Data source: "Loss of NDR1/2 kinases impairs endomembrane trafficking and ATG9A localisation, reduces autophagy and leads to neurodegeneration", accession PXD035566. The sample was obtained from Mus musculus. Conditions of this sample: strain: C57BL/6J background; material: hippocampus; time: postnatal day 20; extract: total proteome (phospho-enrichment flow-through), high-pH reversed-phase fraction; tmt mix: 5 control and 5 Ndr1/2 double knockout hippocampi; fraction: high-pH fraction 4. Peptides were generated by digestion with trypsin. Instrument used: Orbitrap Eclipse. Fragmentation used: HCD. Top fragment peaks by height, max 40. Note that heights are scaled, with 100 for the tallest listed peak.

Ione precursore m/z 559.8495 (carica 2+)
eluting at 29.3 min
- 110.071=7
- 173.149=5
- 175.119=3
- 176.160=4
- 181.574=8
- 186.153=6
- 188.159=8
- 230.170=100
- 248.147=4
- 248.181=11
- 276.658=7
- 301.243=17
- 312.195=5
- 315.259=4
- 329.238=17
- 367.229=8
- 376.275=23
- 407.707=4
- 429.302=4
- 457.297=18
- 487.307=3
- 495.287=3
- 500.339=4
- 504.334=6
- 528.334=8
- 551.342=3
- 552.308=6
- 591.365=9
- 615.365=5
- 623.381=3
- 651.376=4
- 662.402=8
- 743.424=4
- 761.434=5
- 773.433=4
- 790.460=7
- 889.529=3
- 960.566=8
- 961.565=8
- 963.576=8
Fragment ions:
cleaved tag	230.170
y1	376.275
a3	429.302
b3	457.297
y2-NH3	487.307
a4	500.339
y2	504.334
b4	528.334
p-NH3(2+)	551.342
y3	591.365
b5	615.365
y4	662.402
b6	743.424
Call: (tmt)-GLGASQK(tmt)
Certainty: 0.90
Other contenders: none close
PTMs: a TMT 6/10/11-plex tag on the N-terminus and a TMT 6/10/11-plex tag on K7; Explained intensity: 52%; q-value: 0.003; Order not fixed by the main ion series: G1-G3